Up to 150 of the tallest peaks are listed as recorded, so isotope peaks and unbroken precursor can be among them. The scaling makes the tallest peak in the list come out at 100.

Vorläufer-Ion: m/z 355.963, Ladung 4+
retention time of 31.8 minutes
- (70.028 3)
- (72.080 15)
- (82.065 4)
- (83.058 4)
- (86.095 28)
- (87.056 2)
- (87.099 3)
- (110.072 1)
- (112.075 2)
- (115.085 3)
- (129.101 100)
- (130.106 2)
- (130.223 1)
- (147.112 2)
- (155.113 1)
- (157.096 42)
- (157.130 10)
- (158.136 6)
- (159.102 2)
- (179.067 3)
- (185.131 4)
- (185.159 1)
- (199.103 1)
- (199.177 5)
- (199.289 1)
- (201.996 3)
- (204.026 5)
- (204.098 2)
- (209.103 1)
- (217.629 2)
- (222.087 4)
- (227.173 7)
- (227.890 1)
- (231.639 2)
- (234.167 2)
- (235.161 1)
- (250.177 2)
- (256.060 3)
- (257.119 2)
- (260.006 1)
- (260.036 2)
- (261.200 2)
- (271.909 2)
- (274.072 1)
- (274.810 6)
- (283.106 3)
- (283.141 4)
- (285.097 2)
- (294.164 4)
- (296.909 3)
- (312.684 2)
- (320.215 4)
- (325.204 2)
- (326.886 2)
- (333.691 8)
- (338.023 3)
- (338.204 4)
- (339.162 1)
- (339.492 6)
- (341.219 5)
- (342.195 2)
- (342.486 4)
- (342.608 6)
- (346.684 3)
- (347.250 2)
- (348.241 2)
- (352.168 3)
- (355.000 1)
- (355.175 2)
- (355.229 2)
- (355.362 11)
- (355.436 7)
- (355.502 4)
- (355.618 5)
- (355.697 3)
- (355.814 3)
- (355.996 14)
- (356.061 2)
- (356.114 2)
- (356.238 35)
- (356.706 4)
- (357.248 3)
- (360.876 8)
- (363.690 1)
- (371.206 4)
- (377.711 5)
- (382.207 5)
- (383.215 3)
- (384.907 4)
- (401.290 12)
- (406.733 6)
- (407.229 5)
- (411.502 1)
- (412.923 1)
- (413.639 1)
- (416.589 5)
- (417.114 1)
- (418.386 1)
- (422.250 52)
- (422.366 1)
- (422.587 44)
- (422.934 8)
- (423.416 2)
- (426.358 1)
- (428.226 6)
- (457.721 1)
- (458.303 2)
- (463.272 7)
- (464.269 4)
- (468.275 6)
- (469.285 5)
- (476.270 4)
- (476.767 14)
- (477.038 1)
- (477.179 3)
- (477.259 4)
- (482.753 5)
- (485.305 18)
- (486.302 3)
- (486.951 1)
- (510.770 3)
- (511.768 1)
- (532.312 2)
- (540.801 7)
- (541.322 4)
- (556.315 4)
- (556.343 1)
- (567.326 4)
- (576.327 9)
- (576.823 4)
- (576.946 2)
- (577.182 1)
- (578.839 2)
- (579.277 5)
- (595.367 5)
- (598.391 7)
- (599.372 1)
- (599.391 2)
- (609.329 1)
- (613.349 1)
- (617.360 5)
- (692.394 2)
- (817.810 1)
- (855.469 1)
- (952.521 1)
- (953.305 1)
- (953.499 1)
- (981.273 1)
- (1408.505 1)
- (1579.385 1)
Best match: GVLAKPTHDTIIR
Conf.: 99%
PTMs: none; Elemental formula: C63H109N19O18; Calculated mass: 1419.8198 Da; Bonds covered: 9 of 12; From protein: Ornithine aminotransferase (L484_005328, W9QV49); Location: 220-232; Measured neutral mass: 1419.823 Da; Residues the ladder does not order: G1-V2, D9-T10, I12-R13
Marked peaks: 72.080 -> imm(V); 86.095 -> imm(L/I); 87.099 -> imm(L/I) iso1; 110.072 -> imm(H); 129.101 -> a2; 157.096 -> b2; 227.173 -> int(II); 235.161 -> b5(2+); 325.204 -> b7-H2O(2+); 341.219 -> b4; 360.876 -> y9(3+); 377.711 -> y6(2+); 401.290 -> y3; 422.250 -> y11(3+); 422.587 -> y11(3+) iso1; 476.767 -> y8(2+); 485.305 -> y4-NH3; 510.770 -> b10(2+); 540.801 -> y9(2+); 567.326 -> b11(2+); 576.327 -> y10(2+); 576.823 -> y10(2+) iso1; 617.360 -> y5; 855.469 -> y7; 952.521 -> y8

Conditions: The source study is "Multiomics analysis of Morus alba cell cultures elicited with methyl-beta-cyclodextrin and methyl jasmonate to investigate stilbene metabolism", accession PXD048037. Sample organism: Morus alba. Conditions of this sample: material: suspension culture cells; extract: total protein, phenol extraction, tryptic digest; time: 72 h. Protease for the digest: trypsin. Precursors were fragmented using CID; instrument: 6550 iFunnel Q-TOF LC/MS.